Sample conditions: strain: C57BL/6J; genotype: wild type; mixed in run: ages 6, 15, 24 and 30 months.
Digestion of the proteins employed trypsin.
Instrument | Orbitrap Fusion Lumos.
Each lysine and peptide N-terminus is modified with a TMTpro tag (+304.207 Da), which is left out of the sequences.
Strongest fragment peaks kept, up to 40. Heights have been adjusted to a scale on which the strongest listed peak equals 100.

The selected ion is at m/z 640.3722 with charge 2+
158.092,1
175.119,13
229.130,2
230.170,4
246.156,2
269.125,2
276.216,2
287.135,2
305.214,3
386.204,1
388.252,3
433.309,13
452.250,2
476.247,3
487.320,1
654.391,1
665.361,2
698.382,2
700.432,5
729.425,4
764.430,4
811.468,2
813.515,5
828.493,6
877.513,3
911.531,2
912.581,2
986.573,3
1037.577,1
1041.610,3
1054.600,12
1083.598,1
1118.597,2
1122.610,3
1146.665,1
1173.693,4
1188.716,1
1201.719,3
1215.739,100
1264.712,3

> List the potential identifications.
1. M[Oxidation]VGGVLVER: 99%

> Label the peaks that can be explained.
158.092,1 y1-NH3
175.119,13 y1
229.130,2 unknown
230.170,4 unknown
246.156,2 unknown
269.125,2 unknown
276.216,2 unknown
287.135,2 y2-NH3
305.214,3 intact tag
386.204,1 y3-NH3
388.252,3 unknown
433.309,13 unknown
452.250,2 b1
476.247,3 unknown
487.320,1 b2-CH4SO
654.391,1 y6-H2O
665.361,2 b4
698.382,2 unknown
700.432,5 b5-CH4SO
729.425,4 y7
764.430,4 b5
811.468,2 y8-NH3
813.515,5 b6-CH4SO
828.493,6 y8
877.513,3 b6
911.531,2 unknown
912.581,2 b7-CH4SO
986.573,3 unknown
1037.577,1 unknown
1041.610,3 unknown
1054.600,12 unknown
1083.598,1 unknown
1118.597,2 unknown
1122.610,3 unknown
1146.665,1 unknown
1173.693,4 unknown
1188.716,1 unknown
1201.719,3 unknown
1215.739,100 unknown
1264.712,3 unknown

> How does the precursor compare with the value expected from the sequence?
The deviation from the calculated m/z of 640.3718 is +0.6 ppm.

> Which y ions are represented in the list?
y1, y7 and y8.

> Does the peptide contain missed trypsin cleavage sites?
No, none.